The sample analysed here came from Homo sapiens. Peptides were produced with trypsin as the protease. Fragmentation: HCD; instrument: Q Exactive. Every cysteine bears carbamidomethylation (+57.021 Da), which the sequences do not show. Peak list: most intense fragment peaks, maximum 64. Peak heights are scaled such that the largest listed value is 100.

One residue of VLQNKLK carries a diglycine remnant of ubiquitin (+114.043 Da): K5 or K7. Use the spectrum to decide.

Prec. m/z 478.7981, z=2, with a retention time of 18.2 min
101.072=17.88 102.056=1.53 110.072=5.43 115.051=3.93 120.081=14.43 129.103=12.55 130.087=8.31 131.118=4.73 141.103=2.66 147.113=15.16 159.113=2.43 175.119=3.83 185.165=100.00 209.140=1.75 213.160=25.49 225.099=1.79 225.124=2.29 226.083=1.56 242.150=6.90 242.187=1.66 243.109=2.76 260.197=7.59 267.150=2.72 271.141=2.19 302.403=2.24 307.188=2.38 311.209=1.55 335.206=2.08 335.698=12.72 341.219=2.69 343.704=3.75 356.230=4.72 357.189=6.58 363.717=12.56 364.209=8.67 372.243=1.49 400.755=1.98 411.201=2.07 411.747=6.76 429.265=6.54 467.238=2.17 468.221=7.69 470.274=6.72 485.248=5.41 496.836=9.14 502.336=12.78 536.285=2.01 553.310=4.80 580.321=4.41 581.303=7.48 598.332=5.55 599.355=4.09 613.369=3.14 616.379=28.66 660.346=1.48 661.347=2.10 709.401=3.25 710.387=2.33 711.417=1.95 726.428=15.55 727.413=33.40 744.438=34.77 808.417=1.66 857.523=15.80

Ion evidence (y1 at 147.113 and y2 at 260.197) fits K5, not K7. The site is K5, that is, VLQNK(gg)LK.

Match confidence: 99%
Interpreted peaks:
a2: 185.165
y5: 744.438
y5-NH3: 727.413
y4: 616.379
b2: 213.160
Q immonium: 101.072
y6: 857.523
y1: 147.113
y3: 502.336
y1-H2O: 129.103
y5-NH3++: 364.209
y1-NH3: 130.087
y2: 260.197
int. LQ: 242.150
int. NK(gg)L: 470.274
int. NK(gg): 357.189
y6++: 429.265
int. LQNK(gg): 598.332
int. QNK(gg): 485.248
int. K(gg)L: 356.230
y4-NH3: 599.355
int. QN: 243.109
b3: 341.219
y2-H2O: 242.187